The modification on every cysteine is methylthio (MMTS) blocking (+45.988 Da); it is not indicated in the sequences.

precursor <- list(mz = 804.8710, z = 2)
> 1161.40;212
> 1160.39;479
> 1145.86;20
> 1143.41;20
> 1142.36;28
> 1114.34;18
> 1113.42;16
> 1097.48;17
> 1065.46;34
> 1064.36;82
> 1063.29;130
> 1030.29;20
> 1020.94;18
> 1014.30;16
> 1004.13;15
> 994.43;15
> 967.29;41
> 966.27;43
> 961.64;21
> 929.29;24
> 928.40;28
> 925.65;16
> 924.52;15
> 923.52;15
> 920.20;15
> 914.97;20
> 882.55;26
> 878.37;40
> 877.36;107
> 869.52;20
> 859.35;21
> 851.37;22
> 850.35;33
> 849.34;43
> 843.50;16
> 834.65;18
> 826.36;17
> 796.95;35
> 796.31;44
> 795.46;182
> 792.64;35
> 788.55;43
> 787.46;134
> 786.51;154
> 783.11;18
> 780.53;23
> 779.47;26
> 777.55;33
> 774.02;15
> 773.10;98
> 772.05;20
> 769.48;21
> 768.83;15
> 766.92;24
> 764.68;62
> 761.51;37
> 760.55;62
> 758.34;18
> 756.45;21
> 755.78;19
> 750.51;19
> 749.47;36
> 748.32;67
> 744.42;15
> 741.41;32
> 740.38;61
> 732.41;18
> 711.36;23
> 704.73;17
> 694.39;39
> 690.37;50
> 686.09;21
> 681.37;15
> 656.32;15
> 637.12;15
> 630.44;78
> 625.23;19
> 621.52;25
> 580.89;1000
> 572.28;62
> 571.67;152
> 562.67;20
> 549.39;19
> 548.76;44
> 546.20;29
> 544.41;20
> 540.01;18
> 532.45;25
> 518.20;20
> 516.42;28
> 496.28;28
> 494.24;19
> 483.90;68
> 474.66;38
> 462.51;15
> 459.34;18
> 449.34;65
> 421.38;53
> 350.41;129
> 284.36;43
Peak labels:
mz,ion
284.36,y2
350.41,b3
421.38,a4
449.34,b4
496.28,y4
546.20,b5
580.89,y10 2+
740.38,b7
741.41,b7 isotope
1063.29,y9
1064.36,y9 isotope
1160.39,y10
1161.40,y10 isotope
Top hit: SFDVPPPPM[Oxidation]EPDHK (near certain)
Modifications: oxidation on M9; Molecular formula: C72H105N17O23S; Monoisotopic mass: 1607.7290 Da; Precursor error: -1.0 ppm; From protein: Phosphoglycerate mutase (BEMITA_LOCUS7325, A0A7S5HG58); Protein positions: 118-131; Species: Bemisia tabaci

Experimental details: Source species: Bemisia tabaci. The sample: material: whole adult insects; medium: cotton seedlings. The sample was digested using trypsin. For these measurements the instrument was LTQ Orbitrap Velos. Fragment m/z values are accurate only to about 0.5.